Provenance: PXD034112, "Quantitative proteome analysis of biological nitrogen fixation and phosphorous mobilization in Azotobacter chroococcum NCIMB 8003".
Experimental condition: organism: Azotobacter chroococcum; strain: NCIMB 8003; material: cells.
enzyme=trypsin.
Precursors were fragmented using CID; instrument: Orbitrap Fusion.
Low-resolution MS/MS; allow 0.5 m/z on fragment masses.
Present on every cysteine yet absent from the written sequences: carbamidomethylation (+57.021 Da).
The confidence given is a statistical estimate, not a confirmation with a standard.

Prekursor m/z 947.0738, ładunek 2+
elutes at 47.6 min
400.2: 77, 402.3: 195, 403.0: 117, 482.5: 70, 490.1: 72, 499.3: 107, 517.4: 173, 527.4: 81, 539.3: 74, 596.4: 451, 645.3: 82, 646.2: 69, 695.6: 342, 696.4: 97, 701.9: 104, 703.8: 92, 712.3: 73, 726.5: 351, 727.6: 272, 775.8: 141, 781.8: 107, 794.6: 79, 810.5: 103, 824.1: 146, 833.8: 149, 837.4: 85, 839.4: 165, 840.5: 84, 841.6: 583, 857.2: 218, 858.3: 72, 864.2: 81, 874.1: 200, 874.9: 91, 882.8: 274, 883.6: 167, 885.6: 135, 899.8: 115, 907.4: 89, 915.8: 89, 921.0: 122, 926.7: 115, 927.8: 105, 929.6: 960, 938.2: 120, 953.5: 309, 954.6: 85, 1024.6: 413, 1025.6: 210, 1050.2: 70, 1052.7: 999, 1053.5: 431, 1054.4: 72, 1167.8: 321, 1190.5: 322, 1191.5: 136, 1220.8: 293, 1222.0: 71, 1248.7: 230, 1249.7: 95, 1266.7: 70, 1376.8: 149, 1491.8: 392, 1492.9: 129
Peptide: VLIREDLNVPVKDGVVK
Posterior probability: 0.99
Precursor mass error: +12.4 ppm
Intensity explained: 45%
Measured neutral mass: 1892.133 Da
Fragment annotation: 402.3 y4, 482.5 b4, 499.3 y5-H2O, 517.4 y5, 645.3 y6, 726.5 b6, 839.4 b7, 840.5 b7 13C, 841.6 y8, 874.1 b16^2, 938.2 precursor-H2O^2, 953.5 b8, 954.6 b8 13C, 1052.7 b9, 1053.5 b9 13C, 1167.8 y11, 1220.8 a11, 1248.7 b11, 1249.7 b11 13C, 1376.8 b12, 1491.8 b13, 1492.9 b13 13C